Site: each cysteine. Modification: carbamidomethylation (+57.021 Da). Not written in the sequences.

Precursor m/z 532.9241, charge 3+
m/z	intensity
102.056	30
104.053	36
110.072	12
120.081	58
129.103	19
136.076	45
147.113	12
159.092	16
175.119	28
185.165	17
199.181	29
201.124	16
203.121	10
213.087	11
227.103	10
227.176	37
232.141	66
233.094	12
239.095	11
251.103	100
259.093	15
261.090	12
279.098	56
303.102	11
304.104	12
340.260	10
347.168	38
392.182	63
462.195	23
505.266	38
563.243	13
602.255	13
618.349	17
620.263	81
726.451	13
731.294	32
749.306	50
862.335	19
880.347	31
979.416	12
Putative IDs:
1. DYLLLVMEGTDDGR (99%)
Explained intensity: 77%
Source protein: Adipocyte plasma membrane-associated protein (APMAP, Q9HDC9)
Location: 225-238
Measured neutral mass: 1595.750 Da
Order not fixed by the main ion series: D1-Y2
Fragment matches: 102.056 -> Imm-E; 104.053 -> Imm-M; 136.076 -> Imm-Y; 175.119 -> y1; 199.181 -> int(LL-CO); 227.176 -> int(LL); 232.141 -> y2; 251.103 -> a2; 261.090 -> b2-H2O; 279.098 -> b2; 340.260 -> int(LLL); 347.168 -> y3; 392.182 -> b3; 462.195 -> y4; 505.266 -> b4; 563.243 -> y5; 602.255 -> y6-H2O; 618.349 -> b5; 620.263 -> y6; 731.294 -> y7-H2O; 749.306 -> y7; 862.335 -> y8-H2O; 880.347 -> y8; 979.416 -> y9

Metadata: The sample originates from Homo sapiens. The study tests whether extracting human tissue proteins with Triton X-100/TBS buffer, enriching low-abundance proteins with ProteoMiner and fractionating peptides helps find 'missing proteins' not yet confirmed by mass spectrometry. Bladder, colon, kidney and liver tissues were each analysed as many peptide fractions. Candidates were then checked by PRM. Experimental condition: material: bladder tissue; method: LC-MS/MS, Q Exactive HF. Enzyme used for proteolysis: trypsin. Peptides were fragmented with HCD.